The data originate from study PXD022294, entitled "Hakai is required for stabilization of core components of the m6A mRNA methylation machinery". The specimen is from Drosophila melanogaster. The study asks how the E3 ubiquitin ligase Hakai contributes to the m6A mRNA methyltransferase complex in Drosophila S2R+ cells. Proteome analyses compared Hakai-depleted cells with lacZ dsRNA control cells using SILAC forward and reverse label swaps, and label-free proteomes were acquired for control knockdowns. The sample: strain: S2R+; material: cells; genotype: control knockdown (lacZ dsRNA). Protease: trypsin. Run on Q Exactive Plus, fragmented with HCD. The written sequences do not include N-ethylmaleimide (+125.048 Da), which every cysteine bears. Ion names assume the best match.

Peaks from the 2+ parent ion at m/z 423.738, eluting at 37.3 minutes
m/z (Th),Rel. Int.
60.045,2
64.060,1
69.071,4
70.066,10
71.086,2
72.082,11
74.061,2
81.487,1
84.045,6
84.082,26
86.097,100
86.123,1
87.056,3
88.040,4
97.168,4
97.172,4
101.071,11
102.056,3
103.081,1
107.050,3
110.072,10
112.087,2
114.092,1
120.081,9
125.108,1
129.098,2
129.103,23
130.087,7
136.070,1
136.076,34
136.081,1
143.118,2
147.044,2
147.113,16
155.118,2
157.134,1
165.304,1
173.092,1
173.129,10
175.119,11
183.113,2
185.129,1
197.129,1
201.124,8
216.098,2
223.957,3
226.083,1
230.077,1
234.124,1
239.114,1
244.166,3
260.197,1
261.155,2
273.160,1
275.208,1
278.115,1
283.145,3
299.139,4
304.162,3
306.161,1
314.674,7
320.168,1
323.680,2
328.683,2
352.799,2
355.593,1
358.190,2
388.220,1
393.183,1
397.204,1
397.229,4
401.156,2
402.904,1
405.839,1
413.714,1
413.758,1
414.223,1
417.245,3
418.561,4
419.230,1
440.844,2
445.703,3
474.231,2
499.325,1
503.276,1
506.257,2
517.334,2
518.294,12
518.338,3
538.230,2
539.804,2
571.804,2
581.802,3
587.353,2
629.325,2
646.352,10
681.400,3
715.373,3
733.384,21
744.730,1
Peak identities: 175.119 (y1), 304.162 (y2), 417.245 (y3), 518.294 (y4), 646.352 (y5), 323.680 (y5++), 733.384 (y6), 201.124 (b2), 629.325 (y5-NH3), 314.674 (y5-H2O++), 715.373 (y6-H2O), 358.190 (y6-H2O++), 183.113 (b2-H2O), 173.129 (a2), 60.045 (imm(S)), 74.061 (imm(T)), 84.045 (imm(E-H2O)), 86.097 (imm(L/I)), 101.071 (imm(Q)), 102.056 (imm(E)), 112.087 (imm(R-NH3))
Plausible peptides:
#1 ISQTLER: 99%
Mods: none
Molecular formula: C35H63N11O13
Theoretical neutral mass: 845.4607 Da
Share of listed intensity explained: 44%
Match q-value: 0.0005
Order not shown by the fragments: none